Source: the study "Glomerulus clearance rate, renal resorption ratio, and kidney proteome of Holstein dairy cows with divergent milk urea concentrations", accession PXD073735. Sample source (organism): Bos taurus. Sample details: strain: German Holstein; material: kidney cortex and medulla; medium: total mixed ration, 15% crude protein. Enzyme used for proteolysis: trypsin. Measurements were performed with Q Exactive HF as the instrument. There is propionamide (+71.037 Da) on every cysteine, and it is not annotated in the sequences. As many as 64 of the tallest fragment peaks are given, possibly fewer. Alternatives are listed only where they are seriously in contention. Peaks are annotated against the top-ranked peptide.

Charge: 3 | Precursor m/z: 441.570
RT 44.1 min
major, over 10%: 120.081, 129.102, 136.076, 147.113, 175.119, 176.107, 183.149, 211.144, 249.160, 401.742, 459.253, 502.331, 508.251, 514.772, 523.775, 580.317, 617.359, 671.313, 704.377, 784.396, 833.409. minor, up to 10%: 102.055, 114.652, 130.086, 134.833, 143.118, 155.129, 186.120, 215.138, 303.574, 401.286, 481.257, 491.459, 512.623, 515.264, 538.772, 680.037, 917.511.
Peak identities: 175.119 -> y1 | 401.286 -> y3 | 502.331 -> y4 | 617.359 -> y5 | 401.742 -> y7^2 | 917.511 -> y8 | 459.253 -> y8^2 | 523.775 -> y9^2 | 580.317 -> y10^2 | 514.772 -> y9-H2O^2 | 515.264 -> y9-NH3^2 | 249.160 -> a2 | 215.138 -> int. TL | 102.055 -> Imm-E | 136.076 -> Imm-Y
Match: YLEN[+0.9840]GKDTLLR [0.99]
Mods: deamidation on N4
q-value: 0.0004
Residues whose order the peaks leave open: G5-K6